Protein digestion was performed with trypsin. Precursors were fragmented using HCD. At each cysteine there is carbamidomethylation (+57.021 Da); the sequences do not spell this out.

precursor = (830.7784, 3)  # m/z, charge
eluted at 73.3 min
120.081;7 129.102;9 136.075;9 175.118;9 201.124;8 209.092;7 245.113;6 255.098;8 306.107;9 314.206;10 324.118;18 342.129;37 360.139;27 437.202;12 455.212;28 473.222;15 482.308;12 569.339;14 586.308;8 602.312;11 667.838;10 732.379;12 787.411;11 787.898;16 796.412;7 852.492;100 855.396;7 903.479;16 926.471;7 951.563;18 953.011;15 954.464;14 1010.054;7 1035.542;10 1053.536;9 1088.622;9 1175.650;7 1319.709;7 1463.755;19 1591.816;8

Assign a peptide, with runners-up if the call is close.
(ac)-ETSLIVTIQGSGSSHVPSVSPPIR
Probability: 0.99

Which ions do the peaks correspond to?
175.118 → y1
201.124 → internal SL
245.113 → a2
255.098 → b2-H2O
314.206 → internal SLI
342.129 → b3-H2O
360.139 → b3
455.212 → b4-H2O
473.222 → b4
482.308 → y4
569.339 → y5
586.308 → b5
732.379 → y15^2
787.411 → y16-H2O^2
787.898 → y16-NH3^2
796.412 → y16^2
852.492 → y8
903.479 → y18^2
951.563 → y9
953.011 → y19^2
1053.536 → b21^2
1088.622 → y10
1175.650 → y11
1319.709 → y13
1463.755 → y15
1591.816 → y16

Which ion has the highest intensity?
The identity of the m/z 852.492 peak is y8: the last 8 residues (PSVSPPIR), charge 1+.

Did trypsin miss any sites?
The peptide contains none.